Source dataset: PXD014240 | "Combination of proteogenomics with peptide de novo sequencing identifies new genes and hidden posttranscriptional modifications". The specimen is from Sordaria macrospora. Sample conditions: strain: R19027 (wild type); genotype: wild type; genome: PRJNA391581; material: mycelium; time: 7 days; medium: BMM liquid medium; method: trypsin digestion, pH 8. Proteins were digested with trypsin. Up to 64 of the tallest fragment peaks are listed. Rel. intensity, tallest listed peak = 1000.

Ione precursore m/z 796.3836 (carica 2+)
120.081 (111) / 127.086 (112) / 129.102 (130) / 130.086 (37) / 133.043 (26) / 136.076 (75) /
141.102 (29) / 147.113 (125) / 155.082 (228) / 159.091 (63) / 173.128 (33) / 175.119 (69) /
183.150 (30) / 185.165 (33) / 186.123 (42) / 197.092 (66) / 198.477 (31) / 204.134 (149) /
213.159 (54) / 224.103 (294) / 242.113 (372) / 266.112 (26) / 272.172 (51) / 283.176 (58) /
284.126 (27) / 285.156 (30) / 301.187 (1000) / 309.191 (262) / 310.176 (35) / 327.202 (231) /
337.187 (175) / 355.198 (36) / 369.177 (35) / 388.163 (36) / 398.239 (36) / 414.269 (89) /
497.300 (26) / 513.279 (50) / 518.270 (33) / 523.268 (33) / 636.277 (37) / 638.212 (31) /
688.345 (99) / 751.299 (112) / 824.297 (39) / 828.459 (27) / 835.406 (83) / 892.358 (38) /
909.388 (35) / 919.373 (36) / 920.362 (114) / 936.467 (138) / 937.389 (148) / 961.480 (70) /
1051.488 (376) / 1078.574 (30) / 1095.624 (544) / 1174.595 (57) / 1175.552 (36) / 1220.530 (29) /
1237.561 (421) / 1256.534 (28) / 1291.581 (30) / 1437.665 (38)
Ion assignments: Imm-F = 120.081, a2 = 127.086, y1-H2O = 129.102, y1-NH3 = 130.086, Imm-C(cam) = 133.043, y1 = 147.113, b2 = 155.082, Imm-W = 159.091, y2-H2O = 186.123, y2 = 204.134, b3-H2O = 224.103, b3 = 242.113, y3-H2O = 283.176, y3 = 301.187, a4 = 327.202, b4-H2O = 337.187, b4 = 355.198, int C[Carbamidomethyl]NI = 388.163, y4 = 414.269, b5-H2O = 523.268, y6 = 688.345, y7 = 835.406, y8 = 936.467, y9 = 1051.488, y10-NH3 = 1220.530, y10 = 1237.561, b11 = 1291.581, y12 = 1437.665
Potential peptides:
1. GPSIWDTFC[Carbamidomethyl]NIPGK (0.99)
Modified residues: carbamidomethylation on C9; Explained intensity: 65%; Backbone bonds with an ion: 11 of 13; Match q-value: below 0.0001; Species: Sordaria macrospora; Order taken from the database: G1-P2, C9-N10